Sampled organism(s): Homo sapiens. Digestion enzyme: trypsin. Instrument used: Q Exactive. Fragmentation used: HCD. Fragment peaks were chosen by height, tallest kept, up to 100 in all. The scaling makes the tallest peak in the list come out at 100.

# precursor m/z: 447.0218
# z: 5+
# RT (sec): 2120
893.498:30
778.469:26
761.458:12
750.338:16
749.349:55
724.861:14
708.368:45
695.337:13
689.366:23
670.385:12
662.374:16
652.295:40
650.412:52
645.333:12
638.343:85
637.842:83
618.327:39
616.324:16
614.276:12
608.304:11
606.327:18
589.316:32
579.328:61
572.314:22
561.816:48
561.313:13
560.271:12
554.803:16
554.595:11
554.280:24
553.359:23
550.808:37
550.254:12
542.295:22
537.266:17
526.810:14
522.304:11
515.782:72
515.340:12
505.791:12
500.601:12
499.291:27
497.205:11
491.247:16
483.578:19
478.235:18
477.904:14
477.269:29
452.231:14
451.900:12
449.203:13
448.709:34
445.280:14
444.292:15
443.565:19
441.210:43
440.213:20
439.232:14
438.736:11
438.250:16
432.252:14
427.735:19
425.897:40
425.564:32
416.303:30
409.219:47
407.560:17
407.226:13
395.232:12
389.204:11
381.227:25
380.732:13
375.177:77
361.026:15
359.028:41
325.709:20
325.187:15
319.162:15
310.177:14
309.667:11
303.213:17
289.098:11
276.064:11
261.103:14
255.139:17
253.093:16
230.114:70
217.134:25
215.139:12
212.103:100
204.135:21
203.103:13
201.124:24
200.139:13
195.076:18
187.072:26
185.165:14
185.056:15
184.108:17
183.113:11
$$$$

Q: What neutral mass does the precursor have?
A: The expression (m/z − 1.00728) × 5 evaluates to 2230.073 Da.

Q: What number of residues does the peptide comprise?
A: Residues: 18.

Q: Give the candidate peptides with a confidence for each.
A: TQPNLDNC[Propionamide]PFHDQPHLKR
Estimated probability: 0.90
Runners-up: none in contention

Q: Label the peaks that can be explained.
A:
  212.103 b2-H2O
  638.343 y10²⁺ isotope
  637.842 y10²⁺
  515.782 y8²⁺
  230.114 b2
  650.412 y5
  441.210 b4
  652.295 b6-NH3
  425.897 y10³⁺ isotope
  425.564 y10³⁺
  589.316 y9²⁺
  416.303 y3
  893.498 y7
  778.469 y6
  381.227 y6-NH3²⁺
  553.359 y4
  325.709 y5²⁺
  440.213 internal PNLD
  483.578 y11³⁺
  303.213 y2
  537.266 b5-NH3
  438.250 y7-H2O²⁺
  325.187 internal PNL
  724.861 y11²⁺
  200.139 y3-NH3²⁺
  438.736 y7-NH3²⁺

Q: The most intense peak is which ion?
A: m/z: 212.103 | Ion: b2-H2O | Description: the first 2 residues (TQ), charge 1+ after loss of water

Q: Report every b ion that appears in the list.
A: b2 and b4.